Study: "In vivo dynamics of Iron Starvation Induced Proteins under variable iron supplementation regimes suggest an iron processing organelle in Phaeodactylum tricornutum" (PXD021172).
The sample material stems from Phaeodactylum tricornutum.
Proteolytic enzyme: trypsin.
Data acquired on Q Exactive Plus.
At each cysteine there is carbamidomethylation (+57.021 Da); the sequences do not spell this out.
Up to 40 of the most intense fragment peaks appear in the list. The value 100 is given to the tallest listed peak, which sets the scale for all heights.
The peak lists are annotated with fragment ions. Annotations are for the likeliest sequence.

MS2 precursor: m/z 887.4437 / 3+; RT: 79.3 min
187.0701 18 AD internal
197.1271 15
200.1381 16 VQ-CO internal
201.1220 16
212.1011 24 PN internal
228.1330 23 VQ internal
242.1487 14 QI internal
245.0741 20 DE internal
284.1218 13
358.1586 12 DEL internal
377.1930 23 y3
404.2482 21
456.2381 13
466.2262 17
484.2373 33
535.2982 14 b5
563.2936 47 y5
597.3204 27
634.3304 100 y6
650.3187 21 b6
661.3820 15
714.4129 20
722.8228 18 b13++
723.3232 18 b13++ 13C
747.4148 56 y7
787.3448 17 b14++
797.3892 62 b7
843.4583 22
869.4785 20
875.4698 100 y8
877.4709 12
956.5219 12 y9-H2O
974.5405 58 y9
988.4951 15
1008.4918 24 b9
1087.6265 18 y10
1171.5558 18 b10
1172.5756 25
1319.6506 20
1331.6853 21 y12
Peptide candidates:
- IGNHIDFPNYSADELVQIASVMAR [99%]
Precursor error: +1.1 ppm | Explained intensity: 71% | Bonds covered: 14 of 23 | Protein's organism: Phaeodactylum tricornutum